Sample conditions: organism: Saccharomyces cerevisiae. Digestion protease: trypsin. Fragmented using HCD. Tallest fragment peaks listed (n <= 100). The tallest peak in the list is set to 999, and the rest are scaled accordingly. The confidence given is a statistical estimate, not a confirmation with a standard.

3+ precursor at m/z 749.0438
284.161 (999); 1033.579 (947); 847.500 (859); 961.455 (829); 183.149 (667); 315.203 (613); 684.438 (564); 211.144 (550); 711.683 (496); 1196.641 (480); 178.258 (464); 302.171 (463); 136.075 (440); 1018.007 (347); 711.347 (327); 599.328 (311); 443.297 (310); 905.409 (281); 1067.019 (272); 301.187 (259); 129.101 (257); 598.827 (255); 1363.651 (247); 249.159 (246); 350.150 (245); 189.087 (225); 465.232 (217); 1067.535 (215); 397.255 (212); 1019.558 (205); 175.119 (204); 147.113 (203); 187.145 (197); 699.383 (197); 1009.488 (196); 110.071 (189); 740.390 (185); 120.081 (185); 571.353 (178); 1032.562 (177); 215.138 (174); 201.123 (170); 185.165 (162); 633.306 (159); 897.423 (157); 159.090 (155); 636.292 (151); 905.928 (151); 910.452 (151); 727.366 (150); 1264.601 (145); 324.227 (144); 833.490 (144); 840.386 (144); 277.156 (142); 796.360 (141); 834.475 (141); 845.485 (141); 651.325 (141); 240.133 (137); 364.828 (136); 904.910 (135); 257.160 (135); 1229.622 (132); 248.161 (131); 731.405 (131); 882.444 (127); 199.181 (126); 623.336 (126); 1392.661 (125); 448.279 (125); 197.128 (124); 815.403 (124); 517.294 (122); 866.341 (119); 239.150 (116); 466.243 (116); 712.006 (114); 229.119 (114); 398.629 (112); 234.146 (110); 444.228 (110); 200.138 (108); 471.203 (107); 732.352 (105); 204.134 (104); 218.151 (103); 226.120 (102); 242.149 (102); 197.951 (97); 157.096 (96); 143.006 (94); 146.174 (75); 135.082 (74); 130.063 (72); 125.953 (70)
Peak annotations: 147.11 (y1 +K), 397.26 (y3 +LH), 740.39 (y6 +IDD), 1363.65 (y11), 840.39 (y14 2+ +NMA), 904.91 (y15 2+ +E), 961.46 (y16 2+ +I), 1018.01 (y17 2+ +I), 711.35 (y18 3+ +P), 211.14 (b2 +IP), 324.23 (b3 +I), 1392.66 (b12), 129.10 (y1-H2O), 1009.49 (y17-NH3 2+), 183.15 (a2), 110.07 (imm(H)), 711.68 (y18 3+ M+1), 905.41 (y15 2+ M+1)
Match: IPIIENMAHEDELIDDLHK
Estimated probability: 99%
Other candidates: none found
Modifications: none
Formula: C98H157N25O33S
Theoretical neutral mass: 2244.1096 Da
Precursor error: -0.0 ppm
Share of listed intensity explained: 25%
Bond coverage: 10 of 18
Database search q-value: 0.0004
Observed mass: 2244.110 Da